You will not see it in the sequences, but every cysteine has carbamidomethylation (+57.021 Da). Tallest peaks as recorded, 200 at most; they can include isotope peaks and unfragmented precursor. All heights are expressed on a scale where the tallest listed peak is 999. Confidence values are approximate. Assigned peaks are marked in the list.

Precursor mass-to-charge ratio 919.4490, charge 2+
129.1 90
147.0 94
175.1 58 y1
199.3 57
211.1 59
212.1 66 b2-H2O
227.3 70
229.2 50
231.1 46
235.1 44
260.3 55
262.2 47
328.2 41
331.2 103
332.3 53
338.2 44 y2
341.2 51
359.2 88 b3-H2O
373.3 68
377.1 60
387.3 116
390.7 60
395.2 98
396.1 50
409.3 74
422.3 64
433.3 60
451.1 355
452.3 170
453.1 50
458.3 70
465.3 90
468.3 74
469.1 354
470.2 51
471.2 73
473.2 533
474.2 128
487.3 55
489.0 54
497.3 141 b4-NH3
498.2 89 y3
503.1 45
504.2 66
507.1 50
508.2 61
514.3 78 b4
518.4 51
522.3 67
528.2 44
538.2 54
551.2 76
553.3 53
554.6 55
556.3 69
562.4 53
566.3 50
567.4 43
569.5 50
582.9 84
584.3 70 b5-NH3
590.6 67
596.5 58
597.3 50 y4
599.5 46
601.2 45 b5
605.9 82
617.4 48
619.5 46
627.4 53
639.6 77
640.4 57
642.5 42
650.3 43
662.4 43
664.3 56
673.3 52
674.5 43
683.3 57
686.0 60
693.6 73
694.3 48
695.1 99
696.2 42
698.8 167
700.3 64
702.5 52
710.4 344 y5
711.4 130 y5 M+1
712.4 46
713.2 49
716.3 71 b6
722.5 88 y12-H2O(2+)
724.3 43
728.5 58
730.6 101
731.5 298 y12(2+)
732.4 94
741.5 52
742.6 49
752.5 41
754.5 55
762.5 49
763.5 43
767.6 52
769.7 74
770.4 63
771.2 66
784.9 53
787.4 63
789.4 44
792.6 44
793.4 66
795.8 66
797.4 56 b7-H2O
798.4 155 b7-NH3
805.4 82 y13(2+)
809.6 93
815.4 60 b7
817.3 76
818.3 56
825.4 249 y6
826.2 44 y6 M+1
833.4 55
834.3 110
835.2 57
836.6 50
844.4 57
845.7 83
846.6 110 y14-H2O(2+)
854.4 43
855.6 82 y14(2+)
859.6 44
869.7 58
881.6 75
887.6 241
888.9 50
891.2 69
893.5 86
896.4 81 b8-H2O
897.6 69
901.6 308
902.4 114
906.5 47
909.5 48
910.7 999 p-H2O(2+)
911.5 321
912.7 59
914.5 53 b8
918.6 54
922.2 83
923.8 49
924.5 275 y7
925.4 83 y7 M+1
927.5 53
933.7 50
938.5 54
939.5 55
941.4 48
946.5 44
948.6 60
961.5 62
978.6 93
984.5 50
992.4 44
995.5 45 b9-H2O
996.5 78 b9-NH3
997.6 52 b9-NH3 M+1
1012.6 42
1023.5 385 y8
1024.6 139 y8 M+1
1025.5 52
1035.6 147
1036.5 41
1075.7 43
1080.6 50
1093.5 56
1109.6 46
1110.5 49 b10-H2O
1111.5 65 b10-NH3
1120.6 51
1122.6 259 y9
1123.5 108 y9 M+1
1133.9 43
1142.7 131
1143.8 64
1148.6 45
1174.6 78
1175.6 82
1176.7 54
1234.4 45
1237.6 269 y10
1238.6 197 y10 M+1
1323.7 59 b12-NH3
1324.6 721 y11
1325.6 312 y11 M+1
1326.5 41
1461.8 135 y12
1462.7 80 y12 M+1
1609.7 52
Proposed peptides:
1. QTFHSDVVVDLVCYR: 99%
PTMs: only the fixed ones; Molecular formula: C81H124N22O25S; Precursor error: +0.3 ppm; Matched intensity: 38%; Cleavages seen: 14 of 14; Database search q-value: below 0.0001; Measured neutral mass: 1836.883 Da

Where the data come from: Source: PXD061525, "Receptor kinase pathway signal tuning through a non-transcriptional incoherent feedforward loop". Species: Arabidopsis thaliana. Sample details: treatment: CLE45 peptide; material: roots; dose: 20 nM; time: 3 h treatment; extract: anti-GFP immunoprecipitate, gel lane 15-250 kDa. The protein sample was treated with trypsin for digestion. Instrument for these spectra: Orbitrap Fusion. Fragment m/z values are accurate only to about 0.5.